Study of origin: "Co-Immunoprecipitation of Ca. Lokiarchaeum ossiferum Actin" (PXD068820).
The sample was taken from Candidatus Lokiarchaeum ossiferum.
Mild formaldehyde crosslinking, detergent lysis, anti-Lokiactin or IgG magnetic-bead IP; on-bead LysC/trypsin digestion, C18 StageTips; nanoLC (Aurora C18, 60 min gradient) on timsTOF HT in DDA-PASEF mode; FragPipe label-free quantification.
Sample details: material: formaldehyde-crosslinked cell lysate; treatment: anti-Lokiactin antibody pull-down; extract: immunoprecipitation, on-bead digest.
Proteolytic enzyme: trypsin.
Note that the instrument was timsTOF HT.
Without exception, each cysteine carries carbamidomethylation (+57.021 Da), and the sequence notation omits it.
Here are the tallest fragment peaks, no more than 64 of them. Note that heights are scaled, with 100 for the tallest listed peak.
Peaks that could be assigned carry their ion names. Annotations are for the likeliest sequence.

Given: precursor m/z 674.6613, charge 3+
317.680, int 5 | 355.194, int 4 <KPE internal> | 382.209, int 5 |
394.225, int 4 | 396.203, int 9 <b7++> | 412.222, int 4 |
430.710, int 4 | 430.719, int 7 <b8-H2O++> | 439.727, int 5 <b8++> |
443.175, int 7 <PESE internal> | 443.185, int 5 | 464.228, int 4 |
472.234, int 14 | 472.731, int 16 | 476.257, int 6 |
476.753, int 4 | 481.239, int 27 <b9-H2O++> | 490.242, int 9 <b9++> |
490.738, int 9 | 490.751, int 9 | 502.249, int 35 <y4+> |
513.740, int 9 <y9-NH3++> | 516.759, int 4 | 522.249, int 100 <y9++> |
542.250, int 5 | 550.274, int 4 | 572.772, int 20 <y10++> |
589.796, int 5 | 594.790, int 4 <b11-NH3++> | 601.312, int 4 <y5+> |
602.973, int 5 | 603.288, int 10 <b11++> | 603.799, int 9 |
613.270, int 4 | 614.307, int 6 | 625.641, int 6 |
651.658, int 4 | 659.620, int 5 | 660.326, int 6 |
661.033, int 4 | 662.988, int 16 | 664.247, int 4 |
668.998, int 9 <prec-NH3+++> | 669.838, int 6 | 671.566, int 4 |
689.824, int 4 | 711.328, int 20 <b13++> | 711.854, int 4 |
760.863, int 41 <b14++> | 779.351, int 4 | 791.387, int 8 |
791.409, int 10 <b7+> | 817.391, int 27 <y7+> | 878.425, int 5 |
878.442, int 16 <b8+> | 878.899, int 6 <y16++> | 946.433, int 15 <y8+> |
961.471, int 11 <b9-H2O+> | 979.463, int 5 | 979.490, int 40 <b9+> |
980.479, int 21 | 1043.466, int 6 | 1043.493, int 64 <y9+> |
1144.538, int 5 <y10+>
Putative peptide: HKPEGLESTPESEVPKEE
P(correct): 0.90
Modified residues: none | Calculated mass: 2020.9589 Da | Share of listed intensity explained: 68% | Backbone bonds with an ion: 8 of 17 | Protein: HEAT repeat domain-containing protein (NEF87_001299, A0ABY6HRA4) | Taxon: Candidatus Lokiarchaeum | Measured neutral mass: 2020.962 Da | Residues whose order the peaks leave open: H1-K2, P3-E7, S12-E13, P15-E18